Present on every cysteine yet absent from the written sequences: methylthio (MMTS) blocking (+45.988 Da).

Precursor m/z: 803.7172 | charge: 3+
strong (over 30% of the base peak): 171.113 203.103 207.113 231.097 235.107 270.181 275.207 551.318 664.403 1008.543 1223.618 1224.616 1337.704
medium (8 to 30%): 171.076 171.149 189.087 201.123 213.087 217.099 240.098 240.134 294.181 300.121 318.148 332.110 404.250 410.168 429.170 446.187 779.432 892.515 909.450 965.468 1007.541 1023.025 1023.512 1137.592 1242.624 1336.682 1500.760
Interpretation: FSTEQSTEYLSEDLDLFEKK 99%
Molecular formula: C107H161N23O40; Precursor error: +1.1 ppm; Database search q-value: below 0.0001; Organism: Diaphorina citri; Neutral mass: 2408.130 Da; Order not fixed by the main ion series: F1-S2, T3-L10, S11-E12
Identified fragments:
m/z 275.207: y2
m/z 404.250: y3
m/z 551.318: y4
m/z 664.403: y5
m/z 779.432: y6
m/z 892.515: y7
m/z 1007.541: y8
m/z 1223.618: y10
m/z 235.107: b2
m/z 217.099: b2-H2O
m/z 318.148: b3-H2O
m/z 207.113: a2
m/z 332.110: int SED
m/z 446.187: int STEQ

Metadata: Origin (species): Diaphorina citri. Cleavage enzyme: trypsin. Which instrument? Q Exactive.